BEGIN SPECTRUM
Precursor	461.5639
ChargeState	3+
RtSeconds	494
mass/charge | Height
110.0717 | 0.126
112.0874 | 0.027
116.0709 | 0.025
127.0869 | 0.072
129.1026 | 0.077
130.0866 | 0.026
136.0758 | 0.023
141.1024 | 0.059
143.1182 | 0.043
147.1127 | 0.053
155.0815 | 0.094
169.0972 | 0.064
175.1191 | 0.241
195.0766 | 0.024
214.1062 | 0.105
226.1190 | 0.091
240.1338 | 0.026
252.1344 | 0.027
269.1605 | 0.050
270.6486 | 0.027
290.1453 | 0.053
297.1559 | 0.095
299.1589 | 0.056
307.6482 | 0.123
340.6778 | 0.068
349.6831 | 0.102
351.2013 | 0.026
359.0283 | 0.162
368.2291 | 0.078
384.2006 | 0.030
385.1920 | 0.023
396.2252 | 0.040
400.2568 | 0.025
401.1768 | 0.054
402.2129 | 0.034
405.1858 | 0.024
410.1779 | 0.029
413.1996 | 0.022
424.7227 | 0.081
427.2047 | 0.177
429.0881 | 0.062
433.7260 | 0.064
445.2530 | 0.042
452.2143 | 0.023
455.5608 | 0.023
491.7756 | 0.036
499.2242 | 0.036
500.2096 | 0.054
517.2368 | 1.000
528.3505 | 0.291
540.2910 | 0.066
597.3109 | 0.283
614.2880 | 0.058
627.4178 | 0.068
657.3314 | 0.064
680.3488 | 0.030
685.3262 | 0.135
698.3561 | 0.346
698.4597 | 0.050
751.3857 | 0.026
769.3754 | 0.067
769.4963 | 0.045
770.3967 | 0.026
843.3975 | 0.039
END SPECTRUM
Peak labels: 175.12 -> y1 +R | 290.15 -> y2 +D | 427.20 -> y3 +H | 214.11 -> y3++ | 540.29 -> y4 +L | 270.65 -> y4++ | 597.31 -> y5 +G | 299.16 -> y5++ | 698.36 -> y6 +T | 349.68 -> y6++ | 433.73 -> y8++ +PA | 402.21 -> b4 | 517.24 -> b5 +D | 614.29 -> b6 +P | 307.65 -> b6++ | 685.33 -> b7 +A | 843.40 -> b9 +TG | 410.18 -> y3-NH3 | 680.35 -> y6-H2O | 340.68 -> y6-H2O++ | 751.39 -> y7-H2O | 424.72 -> y8-H2O++ | 384.20 -> b4-H2O | 499.22 -> b5-H2O | 500.21 -> b5-NH3 | 413.20 -> b9-H2O++ | 657.33 -> a7 | 455.56 -> precursor-H2O+++ | 141.10 -> internal PA-CO | 169.10 -> internal PA | 110.07 -> immonium H | 112.09 -> immonium R-NH3
Best candidate: RTGSDPATGLHDR [firm, 99%]
Modifications: none | Error: +0.0 ppm | Cleavages seen: 9 of 12 | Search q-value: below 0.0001 | Neutral mass: 1381.670 Da | Residues whose order the peaks leave open: R1-S4

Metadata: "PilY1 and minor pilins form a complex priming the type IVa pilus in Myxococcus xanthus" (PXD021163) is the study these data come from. The sample analysed here came from Myxococcus xanthus DK 1622. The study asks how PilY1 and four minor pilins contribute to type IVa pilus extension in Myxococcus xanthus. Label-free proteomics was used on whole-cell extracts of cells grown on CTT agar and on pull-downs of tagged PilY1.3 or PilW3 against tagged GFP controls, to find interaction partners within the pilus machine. Experimental condition: strain: DK1622 derivative. Proteolysis was carried out with trypsin. Recorded on Q Exactive.